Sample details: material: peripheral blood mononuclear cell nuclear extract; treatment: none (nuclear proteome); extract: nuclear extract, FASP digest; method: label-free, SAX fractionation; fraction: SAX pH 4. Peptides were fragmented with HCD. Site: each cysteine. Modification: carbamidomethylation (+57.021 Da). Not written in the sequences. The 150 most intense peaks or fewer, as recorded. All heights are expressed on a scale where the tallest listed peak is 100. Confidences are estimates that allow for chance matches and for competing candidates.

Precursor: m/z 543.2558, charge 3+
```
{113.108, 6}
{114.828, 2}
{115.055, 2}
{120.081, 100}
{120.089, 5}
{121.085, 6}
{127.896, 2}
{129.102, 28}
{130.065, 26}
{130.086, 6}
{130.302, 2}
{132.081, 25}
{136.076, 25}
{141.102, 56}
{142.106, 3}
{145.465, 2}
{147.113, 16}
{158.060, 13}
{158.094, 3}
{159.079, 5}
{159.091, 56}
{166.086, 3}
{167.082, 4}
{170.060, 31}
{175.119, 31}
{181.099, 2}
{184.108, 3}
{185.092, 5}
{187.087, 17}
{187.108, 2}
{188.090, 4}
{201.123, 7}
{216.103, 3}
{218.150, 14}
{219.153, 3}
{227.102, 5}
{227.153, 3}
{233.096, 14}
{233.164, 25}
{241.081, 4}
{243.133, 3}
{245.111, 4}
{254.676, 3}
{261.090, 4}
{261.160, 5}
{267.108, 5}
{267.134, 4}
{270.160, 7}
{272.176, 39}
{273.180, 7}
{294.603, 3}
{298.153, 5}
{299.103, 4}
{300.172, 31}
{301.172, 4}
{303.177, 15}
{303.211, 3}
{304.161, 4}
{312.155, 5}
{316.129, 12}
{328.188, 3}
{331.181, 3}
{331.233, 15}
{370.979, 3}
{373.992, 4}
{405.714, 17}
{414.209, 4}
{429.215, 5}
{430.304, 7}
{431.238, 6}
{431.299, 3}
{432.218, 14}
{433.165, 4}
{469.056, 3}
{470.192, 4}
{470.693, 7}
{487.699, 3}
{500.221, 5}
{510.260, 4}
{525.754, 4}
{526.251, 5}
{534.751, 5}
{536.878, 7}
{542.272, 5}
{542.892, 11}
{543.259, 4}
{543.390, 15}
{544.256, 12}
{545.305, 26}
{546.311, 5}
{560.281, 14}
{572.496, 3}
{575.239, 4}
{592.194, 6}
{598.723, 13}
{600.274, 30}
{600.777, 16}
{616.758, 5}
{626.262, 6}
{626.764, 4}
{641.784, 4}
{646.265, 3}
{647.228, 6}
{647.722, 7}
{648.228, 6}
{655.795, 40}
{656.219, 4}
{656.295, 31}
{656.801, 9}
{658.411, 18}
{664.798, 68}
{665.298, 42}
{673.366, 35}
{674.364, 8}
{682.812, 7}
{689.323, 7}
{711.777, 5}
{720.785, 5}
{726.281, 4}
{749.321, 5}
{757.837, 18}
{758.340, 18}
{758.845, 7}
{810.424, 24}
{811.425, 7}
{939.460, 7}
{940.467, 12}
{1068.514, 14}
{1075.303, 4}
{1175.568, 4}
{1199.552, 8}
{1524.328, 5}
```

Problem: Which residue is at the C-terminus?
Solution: The residue is arginine (R).

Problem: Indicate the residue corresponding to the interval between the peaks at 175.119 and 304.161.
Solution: Gap: 129.042 | Match: glutamate (E) | Residue mass: 129.043

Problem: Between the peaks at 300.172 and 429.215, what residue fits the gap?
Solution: Gap of 129.043 observed, consistent with residue mass 129.043 for glutamate (E).

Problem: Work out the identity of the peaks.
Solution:
* 175.12 = y1 +R
* 304.16 = y2 +E
* 432.22 = y3 +Q
* 545.31 = y4 +L
* 673.37 = y5 +Q
* 810.42 = y6 +H
* 405.71 = y6^2
* 939.46 = y7 +E
* 1068.51 = y8 +E
* 534.75 = y8^2
* 1199.55 = y9 +M
* 600.27 = y9^2
* 664.80 = y10^2 +E
* 757.84 = y11^2 +W
* 300.17 = b2 +LW
* 429.22 = b3 +E
* 158.09 = y1-NH3
* 414.21 = y3-H2O
* 525.75 = y8-H2O^2
* 526.25 = y8-NH3^2
* 655.80 = y10-H2O^2
* 749.32 = y11-NH3^2
* 272.18 = a2
* 543.26 = parent^3
* 159.09 = Imm-W
* 273.18 = a2 isotope
* 301.17 = b2 isotope
* 546.31 = y4 isotope
* 600.78 = y9^2 isotope
* 656.30 = y10-H2O^2 isotope
* 656.80 = y10-H2O^2 2nd isotope
* 665.30 = y10^2 isotope
* 674.36 = y5 isotope
* 758.34 = y11^2 isotope
* 758.85 = y11^2 2nd isotope
* 811.43 = y6 isotope

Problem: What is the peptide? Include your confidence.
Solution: LWEMEEHQLQER - almost certain

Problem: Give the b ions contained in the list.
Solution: b2 and b3.